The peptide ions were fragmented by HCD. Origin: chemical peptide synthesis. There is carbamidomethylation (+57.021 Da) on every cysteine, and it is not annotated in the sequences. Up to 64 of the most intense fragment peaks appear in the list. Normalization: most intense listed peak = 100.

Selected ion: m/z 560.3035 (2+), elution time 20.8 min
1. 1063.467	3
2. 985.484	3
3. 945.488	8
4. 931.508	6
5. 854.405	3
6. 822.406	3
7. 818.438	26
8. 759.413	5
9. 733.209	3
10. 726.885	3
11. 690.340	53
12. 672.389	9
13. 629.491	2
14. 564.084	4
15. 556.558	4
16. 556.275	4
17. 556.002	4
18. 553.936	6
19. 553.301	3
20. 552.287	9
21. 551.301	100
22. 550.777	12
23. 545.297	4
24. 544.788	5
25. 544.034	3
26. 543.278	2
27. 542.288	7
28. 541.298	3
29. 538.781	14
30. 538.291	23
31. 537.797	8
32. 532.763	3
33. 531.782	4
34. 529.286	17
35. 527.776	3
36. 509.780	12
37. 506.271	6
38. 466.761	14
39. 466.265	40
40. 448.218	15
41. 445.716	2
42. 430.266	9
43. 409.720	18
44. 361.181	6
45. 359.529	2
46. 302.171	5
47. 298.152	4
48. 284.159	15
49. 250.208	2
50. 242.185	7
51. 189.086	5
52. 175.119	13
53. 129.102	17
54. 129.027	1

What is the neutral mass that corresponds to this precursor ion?
1118.592 Da, which is the difference m/z − 1.00728 multiplied by 2.

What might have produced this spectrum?
TSLKEISGER
How sure: 0.99
Other possibilities: none

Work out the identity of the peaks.
175.119  y1
189.086  b2
242.185  internal LK
284.159  b3-H2O
302.171  b3
361.181  y3
409.720  y7 2+
430.266  b4
448.218  y4
466.265  y8 2+
509.780  y9 2+
541.298  b5-H2O
542.288  b5-NH3
551.301  precursor-H2O 2+
672.389  b6
690.340  y6
759.413  b7
818.438  y7
931.508  y8
945.488  b9

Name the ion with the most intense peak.
The m/z 551.301 peak is precursor-H2O 2+, meaning the whole peptide after loss of water.

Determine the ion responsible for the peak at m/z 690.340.
m/z 690.340 is y6: the last 6 residues (EISGER), charge 1+.

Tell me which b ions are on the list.
b2, b3, b4, b6, b7 and b9.